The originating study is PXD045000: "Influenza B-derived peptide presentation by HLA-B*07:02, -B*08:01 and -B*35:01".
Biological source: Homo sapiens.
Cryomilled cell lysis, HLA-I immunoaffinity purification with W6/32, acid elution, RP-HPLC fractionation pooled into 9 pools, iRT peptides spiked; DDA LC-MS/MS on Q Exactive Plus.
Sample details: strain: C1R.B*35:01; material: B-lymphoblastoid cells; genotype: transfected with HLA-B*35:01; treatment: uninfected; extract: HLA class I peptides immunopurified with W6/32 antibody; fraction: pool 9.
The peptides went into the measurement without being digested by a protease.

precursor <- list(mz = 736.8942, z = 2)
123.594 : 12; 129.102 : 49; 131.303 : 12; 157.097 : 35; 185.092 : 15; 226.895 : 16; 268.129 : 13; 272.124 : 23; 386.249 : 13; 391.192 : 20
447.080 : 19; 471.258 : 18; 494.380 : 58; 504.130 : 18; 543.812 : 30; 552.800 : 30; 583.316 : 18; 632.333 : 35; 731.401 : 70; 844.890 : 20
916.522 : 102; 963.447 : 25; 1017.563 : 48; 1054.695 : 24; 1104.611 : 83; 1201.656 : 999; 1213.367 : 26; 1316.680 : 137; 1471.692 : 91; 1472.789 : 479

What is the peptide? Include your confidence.
GVDPSTGKVQLTRD (secure, 99%)

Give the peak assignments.
129.102 [a2] | 157.097 [b2] | 185.092 [internal PS] | 272.124 [b3] | 391.192 [y3] | 471.258 [internal PSTGK] | 552.800 [y10++] | 583.316 [b12-H2O++] | 632.333 [y5] | 731.401 [y6] | 916.522 [y8] | 1017.563 [y9] | 1104.611 [y10] | 1201.656 [y11] | 1316.680 [y12]

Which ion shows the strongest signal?
The ion y11 gives the peak at m/z 1201.656; it corresponds to the last 11 residues (PSTGKVQLTRD), charge 1+.

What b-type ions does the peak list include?
b2 and b3.